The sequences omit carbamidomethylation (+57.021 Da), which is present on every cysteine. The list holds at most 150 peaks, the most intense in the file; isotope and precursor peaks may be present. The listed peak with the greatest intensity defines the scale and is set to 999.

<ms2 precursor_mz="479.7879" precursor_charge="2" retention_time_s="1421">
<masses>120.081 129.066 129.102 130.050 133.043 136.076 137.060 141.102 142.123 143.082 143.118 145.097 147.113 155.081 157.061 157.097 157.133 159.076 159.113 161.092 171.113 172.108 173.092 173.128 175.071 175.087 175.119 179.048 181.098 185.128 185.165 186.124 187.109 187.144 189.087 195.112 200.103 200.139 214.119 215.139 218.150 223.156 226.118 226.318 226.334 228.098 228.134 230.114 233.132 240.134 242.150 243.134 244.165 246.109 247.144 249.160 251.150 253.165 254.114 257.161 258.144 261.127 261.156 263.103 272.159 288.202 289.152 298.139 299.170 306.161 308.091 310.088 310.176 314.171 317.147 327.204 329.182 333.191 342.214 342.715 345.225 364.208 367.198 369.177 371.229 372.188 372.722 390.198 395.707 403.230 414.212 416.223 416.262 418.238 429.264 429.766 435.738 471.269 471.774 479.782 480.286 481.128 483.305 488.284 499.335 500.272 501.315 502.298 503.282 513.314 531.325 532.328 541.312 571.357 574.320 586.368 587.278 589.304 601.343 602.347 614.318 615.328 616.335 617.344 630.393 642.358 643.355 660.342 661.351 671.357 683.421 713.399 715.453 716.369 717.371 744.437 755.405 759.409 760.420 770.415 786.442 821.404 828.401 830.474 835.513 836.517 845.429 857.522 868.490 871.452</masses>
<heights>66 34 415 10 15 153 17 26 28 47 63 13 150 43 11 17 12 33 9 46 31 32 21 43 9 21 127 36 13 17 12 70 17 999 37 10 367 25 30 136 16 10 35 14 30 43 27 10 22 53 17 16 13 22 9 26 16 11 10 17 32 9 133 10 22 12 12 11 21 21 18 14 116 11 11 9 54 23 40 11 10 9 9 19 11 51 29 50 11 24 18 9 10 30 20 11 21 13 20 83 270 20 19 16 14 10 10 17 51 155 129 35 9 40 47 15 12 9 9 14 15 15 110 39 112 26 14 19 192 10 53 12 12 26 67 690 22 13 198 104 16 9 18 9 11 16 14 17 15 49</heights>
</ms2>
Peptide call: TINVIRDK
Confidence: fairly confident, 95%
Mods: none; Elemental formula: C41H75N13O13; Error: +0.5 ppm; Protein match: Thy-1 membrane glycoprotein (Thy1, P01830); Location: 119-126
Fragment matches:
  129.10 y1-H2O
  147.11 y1
  187.14 a2
  215.14 b2
  257.16 y4-H2O++
  327.20 internal INV
  329.18 b3
  364.21 y6-NH3++
  372.72 y6++
  418.24 y3
  429.26 y7++
  429.77 y7++ 13C
  483.31 internal NVIR
  513.31 y4-H2O
  531.33 y4
  532.33 y4 13C
  630.39 y5
  744.44 y6
  857.52 y7
Looks chimeric with: AQVSALENK (2+), giving b2 200.10, y2 261.16, b3 299.17, y3 390.20, y4 503.28, y5 574.32, y6 661.35, y7 760.42

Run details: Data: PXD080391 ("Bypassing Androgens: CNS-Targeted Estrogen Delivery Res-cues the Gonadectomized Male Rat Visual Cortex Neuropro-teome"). The origin of the sample is Rattus norvegicus. Sample details: strain: Brown Norway; material: visual cortex; treatment: orchiectomy. The digesting enzyme was trypsin. MS used: Orbitrap Exploris 480.